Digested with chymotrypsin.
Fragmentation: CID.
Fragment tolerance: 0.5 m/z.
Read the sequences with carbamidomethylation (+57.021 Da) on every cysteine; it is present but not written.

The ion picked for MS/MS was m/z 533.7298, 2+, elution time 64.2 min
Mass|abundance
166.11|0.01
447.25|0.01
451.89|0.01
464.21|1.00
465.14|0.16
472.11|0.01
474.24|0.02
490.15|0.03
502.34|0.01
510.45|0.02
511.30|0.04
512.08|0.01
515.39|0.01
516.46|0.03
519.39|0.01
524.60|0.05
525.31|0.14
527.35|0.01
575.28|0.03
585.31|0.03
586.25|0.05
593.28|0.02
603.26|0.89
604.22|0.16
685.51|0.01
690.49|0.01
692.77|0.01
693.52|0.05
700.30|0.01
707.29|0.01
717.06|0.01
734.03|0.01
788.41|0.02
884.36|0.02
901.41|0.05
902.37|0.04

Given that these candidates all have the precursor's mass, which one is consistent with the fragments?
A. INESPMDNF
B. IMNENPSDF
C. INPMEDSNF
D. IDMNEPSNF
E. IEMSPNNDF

IDMNEPSNF, choice D.

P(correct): 0.99
Peak labels:
- 166.11: y1
- 464.21: y4
- 465.14: y4 isotope
- 474.24: b4
- 524.60: p-H2O++
- 585.31: b5-H2O
- 586.25: b5-NH3
- 593.28: y5
- 603.26: b5
- 604.22: b5 isotope
- 700.30: b6
- 901.41: b8